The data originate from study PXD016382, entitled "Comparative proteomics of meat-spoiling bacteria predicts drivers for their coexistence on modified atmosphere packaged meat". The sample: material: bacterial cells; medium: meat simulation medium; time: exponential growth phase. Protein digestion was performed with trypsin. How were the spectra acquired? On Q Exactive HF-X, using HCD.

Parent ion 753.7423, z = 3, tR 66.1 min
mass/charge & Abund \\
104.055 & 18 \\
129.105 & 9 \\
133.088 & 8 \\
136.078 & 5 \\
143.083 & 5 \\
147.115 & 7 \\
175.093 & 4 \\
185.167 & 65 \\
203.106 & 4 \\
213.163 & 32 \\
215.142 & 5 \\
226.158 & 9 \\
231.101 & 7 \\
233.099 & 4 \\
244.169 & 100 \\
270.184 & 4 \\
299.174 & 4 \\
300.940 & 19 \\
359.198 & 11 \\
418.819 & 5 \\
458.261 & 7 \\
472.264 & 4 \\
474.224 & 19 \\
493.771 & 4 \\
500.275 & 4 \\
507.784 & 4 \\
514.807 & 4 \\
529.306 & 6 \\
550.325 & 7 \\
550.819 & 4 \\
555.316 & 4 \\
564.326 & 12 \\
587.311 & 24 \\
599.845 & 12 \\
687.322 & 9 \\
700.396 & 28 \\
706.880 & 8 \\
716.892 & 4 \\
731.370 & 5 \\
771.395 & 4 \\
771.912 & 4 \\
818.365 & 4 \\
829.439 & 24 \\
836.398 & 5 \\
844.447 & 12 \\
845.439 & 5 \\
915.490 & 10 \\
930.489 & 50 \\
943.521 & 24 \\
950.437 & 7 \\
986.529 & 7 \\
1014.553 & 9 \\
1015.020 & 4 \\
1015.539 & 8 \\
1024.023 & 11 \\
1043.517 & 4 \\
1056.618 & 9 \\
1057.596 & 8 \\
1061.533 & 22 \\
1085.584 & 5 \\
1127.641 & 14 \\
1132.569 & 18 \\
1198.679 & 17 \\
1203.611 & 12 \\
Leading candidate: LVGTETKDVLAAMTELLDDPK
Certainty: confident
Modifications: none | Molecular formula: C98H167N23O35S | Calculated monoisotopic mass: 2258.1716 Da | Mass error: +14.8 ppm | Share of listed intensity explained: 77% | Neutral mass: 2258.205 Da
What each peak is: 104.055: immonium M; 129.105: y1-H2O; 143.083: int AA; 147.115: y1; 185.167: a2; 203.106: int TE-CO; 213.163: b2; 226.158: y2-H2O; 231.101: int TE; 233.099: int MT; 244.169: y2; 270.184: b3; 359.198: y3; 472.264: b9²⁺; 474.224: y4; 500.275: b5; 555.316: b11-H2O²⁺; 564.326: b11²⁺; 587.311: y5; 599.845: b12²⁺; 700.396: y6; 706.880: b14-H2O²⁺; 829.439: y7; 844.447: b8; 930.489: y8; 943.521: b9; 1015.020: y19-H2O²⁺; 1024.023: y19²⁺; 1043.517: y9-H2O; 1056.618: b10; 1061.533: y9; 1127.641: b11; 1132.569: y10; 1198.679: b12; 1203.611: y11